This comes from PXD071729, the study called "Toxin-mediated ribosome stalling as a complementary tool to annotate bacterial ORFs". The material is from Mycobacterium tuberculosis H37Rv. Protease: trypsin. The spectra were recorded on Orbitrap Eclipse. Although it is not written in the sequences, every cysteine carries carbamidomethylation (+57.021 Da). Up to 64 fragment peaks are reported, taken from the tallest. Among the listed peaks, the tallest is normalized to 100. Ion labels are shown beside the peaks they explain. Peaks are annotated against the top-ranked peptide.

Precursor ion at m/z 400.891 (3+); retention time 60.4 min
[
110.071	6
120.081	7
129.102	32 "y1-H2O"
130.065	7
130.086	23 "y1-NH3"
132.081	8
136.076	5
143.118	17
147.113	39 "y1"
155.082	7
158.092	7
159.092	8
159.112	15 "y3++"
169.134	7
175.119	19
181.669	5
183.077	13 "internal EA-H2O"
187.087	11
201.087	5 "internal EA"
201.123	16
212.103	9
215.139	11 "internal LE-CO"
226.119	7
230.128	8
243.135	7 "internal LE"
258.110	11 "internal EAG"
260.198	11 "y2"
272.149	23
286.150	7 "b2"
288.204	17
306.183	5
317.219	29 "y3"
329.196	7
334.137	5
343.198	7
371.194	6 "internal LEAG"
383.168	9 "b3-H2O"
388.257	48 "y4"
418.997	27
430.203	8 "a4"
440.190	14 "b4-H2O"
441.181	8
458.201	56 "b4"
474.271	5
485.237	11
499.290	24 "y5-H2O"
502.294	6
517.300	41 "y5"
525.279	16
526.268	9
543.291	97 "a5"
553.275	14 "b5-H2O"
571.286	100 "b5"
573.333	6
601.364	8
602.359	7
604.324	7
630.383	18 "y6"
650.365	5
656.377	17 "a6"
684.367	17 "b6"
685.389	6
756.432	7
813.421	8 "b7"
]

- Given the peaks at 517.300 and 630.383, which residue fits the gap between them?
  The spacing of 113.083 matches leucine or isoleucine (L/I), whose residue mass is 113.084.

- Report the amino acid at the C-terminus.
  K, lysine.

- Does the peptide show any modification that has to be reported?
  No reportable modification.

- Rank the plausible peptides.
  ERDGLLEAGLK
Certainty: confident
Alternatives: none

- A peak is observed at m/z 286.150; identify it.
  Assignment for m/z 286.150: b2, i.e. the first 2 residues (ER), charge 1+.

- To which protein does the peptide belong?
  DNA gyrase subunit B (gyrB, P9WG45), residues 586 to 596.

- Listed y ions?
  y1, y2, y3, y4, y5 and y6.